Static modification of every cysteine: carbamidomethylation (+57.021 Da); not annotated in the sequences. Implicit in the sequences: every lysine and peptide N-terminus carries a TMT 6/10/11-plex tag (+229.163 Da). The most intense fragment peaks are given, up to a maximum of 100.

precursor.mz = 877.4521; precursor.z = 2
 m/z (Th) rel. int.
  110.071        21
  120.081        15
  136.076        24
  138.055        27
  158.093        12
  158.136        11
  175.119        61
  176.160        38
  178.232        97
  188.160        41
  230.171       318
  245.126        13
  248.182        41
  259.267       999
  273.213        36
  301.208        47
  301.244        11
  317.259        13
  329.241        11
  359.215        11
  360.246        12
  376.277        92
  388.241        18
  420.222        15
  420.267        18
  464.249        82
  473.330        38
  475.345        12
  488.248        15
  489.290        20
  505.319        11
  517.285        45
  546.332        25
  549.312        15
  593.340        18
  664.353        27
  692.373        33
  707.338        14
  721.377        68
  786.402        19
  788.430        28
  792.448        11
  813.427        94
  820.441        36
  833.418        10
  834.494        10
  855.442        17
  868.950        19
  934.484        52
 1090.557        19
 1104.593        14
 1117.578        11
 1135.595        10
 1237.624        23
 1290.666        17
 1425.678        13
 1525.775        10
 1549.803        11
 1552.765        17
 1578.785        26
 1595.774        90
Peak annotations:
120.08 → imm. F
158.09 → y1-NH3
175.12 → y1
230.17 → tag ion
245.13 → y2-NH3
273.21 → a1
301.21 → b1
360.25 → a2
388.24 → b2
464.25 → y4
489.29 → a3
517.29 → b3
664.35 → b4
707.34 → y7
721.38 → b5
792.45 → a6
820.44 → b6
868.95 → precursor-NH3++
934.48 → b7
1090.56 → y11
1104.59 → b9
1237.62 → y12
1290.67 → b11
Hits:
#1 ASEFGVNLGADTTSR	99%
Formula: C71[13C]4H121N20[15N]O27
Theoretical neutral mass: 1752.8845 Da
Mass error: +2.9 ppm
Explained intensity: 33%
Cleavages seen: 11 of 14
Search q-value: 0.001
Termini: one end was not made by the enzyme
Order not shown by the fragments: A10-D11, T12-S14

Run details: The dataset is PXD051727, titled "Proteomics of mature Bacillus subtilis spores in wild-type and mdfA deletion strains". Origin (species): Bacillus subtilis PY79. Sample conditions: strain: PY79; material: mature spores; extract: high pH reversed-phase peptide fraction; fraction: 3. enzyme=trypsin. What were the spectra measured on? Orbitrap Fusion.